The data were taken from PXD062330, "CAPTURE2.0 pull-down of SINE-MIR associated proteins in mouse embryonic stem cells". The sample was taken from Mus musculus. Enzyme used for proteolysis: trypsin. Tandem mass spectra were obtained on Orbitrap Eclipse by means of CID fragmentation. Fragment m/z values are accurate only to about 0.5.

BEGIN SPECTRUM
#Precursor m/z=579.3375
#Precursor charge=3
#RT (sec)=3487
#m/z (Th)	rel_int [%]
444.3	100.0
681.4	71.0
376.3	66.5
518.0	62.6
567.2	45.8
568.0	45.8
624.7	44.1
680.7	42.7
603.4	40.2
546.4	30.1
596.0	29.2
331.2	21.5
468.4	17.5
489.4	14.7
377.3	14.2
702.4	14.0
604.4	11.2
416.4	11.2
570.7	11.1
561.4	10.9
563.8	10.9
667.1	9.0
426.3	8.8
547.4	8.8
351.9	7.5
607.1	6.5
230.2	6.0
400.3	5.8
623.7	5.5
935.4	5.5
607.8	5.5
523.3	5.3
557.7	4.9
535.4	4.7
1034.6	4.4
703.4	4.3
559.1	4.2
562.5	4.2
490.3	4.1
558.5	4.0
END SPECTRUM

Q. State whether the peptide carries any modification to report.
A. Yes, namely a TMT 6/10/11-plex tag on the N-terminus and a TMT 6/10/11-plex tag on K12.

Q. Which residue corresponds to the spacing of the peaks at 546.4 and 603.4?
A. They sit 57.0 apart, and that matches glycine (G) (residue mass 57.0).

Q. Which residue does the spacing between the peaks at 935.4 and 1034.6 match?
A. A residue mass of 99.1, that of valine (V), matches the observed gap of 99.2.

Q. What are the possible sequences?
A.
#1 (tmt)-EYAVNEVVGGIK(tmt) 99%

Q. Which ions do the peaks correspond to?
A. 331.2 [a1] | 351.9 [y5^2] | 376.3 [y1] | 377.3 [y1+i] | 468.4 [b6^2] | 489.4 [y2] | 490.3 [y2+i] | 518.0 [b7^2] | 546.4 [y3] | 547.4 [y3+i] | 567.2 [b8^2] | 596.0 [b9^2] | 603.4 [y4] | 604.4 [y4+i] | 607.8 [y10^2] | 624.7 [b10^2] | 680.7 [b11^2 or y11-H2O^2] | 702.4 [y5] | 703.4 [y5+i] | 935.4 [b6] | 1034.6 [b7]